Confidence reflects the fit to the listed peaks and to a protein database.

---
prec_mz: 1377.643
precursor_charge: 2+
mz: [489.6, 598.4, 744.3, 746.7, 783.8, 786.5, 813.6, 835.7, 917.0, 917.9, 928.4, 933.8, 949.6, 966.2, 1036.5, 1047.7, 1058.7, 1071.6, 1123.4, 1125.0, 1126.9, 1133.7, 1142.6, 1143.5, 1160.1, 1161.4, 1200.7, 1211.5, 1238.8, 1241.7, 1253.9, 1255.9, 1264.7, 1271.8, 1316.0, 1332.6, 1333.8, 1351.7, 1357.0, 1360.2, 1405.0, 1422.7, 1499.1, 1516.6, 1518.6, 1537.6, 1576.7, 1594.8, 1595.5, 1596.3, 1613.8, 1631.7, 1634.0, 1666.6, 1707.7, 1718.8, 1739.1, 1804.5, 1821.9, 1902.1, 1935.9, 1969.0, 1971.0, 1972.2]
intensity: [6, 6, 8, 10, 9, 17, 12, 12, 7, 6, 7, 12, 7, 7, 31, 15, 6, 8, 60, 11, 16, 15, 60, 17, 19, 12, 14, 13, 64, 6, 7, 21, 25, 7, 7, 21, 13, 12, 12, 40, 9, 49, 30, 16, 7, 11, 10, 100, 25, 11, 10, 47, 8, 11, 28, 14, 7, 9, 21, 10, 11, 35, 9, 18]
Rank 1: LLE[Methyl]DGEDFNLGDALDSSNSMQTIQK 0.40; alternatively LLEDGE[Methyl]DFNLGDALDSSNSMQTIQK 0.25; alternatively LLED[Methyl]GEDFNLGDALDSSNSMQTIQK 0.10; alternatively LLEDGED[Methyl]FNLGDALDSSNSMQTIQK 0.10
Protein: Keratin, type I cytoskeletal 18 (KRT18, P05783)
Explained peaks for the leading candidate:
- 489.6: y4
- 786.5: b7
- 835.7: y7
- 949.6: y8
- 1036.5: y9
- 1047.7: b9
- 1123.4: y10
- 1142.6: b10-H2O
- 1200.7: b11-NH3
- 1238.8: y11
- 1264.7: y23++
- 1332.6: b12
- 1333.8: b12 13C
- 1351.7: y12
- 1422.7: y13
- 1516.6: b14
- 1537.6: y14
- 1576.7: y15-H2O
- 1594.8: y15
- 1613.8: b15-H2O
- 1631.7: b15
- 1707.7: y16
- 1718.8: b16
- 1821.9: y17
- 1969.0: y18

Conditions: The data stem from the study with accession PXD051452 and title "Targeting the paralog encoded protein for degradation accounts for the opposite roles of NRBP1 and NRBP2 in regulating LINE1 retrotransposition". The sample was prepared from Homo sapiens. The sample: strain: MCF-7; material: cells; extract: immunoprecipitate, in-gel trypsin digest. Peptides were generated by digestion with trypsin. Low-resolution MS/MS; allow 0.5 m/z on fragment masses.